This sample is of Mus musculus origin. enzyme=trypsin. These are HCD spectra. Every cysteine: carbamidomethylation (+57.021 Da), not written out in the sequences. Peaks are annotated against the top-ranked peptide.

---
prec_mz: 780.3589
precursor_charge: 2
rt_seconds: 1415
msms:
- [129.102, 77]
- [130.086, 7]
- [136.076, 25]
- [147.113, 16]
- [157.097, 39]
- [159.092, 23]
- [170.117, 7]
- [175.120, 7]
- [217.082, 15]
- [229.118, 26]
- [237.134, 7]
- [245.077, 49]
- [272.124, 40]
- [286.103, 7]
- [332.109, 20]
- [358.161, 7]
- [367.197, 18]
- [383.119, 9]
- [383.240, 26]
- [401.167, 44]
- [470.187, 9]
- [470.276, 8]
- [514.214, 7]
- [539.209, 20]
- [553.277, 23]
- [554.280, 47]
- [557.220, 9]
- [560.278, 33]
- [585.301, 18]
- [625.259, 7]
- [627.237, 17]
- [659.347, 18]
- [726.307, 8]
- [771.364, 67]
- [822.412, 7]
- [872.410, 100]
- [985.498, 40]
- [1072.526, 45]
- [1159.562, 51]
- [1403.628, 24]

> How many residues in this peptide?
14 residues long.

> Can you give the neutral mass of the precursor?
1558.703 Da = 2 × (m/z − 1.00728).

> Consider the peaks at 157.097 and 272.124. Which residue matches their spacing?
A gap of 115.027 fits aspartate (D), residue mass 115.027.

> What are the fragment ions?
- y1, 147.113
- y3, 383.240
- y5, 585.301
- y7, 771.364
- y8, 872.410
- y9, 985.498
- y10, 1072.526
- y11, 1159.562
- y13, 1403.628
- b1, 157.097
- b2, 272.124
- b3, 401.167
- y1-NH3, 130.086
- b4-H2O, 470.187
- b5-H2O, 557.220
- a1, 129.102
- internal ES, 217.082
- internal HV, 237.134
- internal DE, 245.077
- internal DES, 332.109

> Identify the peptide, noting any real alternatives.
(carb)-IDESSLTGESDHVK (prob. 0.90)